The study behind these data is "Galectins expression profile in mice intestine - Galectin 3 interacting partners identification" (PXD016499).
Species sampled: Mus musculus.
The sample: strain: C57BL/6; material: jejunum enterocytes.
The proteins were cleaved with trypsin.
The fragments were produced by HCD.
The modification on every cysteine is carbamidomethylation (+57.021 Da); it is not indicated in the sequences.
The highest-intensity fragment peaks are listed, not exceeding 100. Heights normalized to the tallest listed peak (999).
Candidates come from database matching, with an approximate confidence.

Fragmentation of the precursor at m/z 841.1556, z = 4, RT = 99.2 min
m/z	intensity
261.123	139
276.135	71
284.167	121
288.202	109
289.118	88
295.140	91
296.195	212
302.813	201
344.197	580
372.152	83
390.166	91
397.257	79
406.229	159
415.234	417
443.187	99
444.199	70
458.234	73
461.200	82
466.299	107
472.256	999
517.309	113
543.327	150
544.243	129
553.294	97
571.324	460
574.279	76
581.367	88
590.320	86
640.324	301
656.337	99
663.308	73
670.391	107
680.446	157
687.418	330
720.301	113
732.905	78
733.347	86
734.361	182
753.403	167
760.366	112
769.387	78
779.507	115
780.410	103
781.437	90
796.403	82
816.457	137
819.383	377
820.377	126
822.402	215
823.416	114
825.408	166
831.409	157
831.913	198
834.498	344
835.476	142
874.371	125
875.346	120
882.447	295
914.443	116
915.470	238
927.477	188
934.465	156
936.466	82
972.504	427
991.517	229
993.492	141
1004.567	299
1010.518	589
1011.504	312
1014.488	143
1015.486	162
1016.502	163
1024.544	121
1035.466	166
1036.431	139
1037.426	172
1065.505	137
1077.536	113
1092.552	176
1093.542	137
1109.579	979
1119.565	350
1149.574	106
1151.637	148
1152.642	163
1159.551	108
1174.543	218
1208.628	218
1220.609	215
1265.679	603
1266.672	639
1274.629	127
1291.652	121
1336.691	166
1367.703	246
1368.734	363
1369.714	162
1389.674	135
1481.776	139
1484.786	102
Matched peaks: 819.383 b7, 1015.486 b9, 680.446 y6, 1389.674 y12, 1274.629 y11, 284.167 y2, 914.443 y16++, 779.507 y7, 720.301 b6, 760.366 y13-NH3++, 443.187 b4-H2O, 581.367 y5, 461.200 b4, 397.257 y3
What it could be:
#1 IEAM(ox)QMVPVPSSTFGSFFDGDCYVVLAIHK: 75%
#2 IEAMQM(ox)VPVPSSTFGSFFDGDCYVVLAIHK: 10%
The doubt is over which residue is modified.
Source protein: Villin-1 (Vil1, Q62468); Precursor neutral mass: 3360.593 Da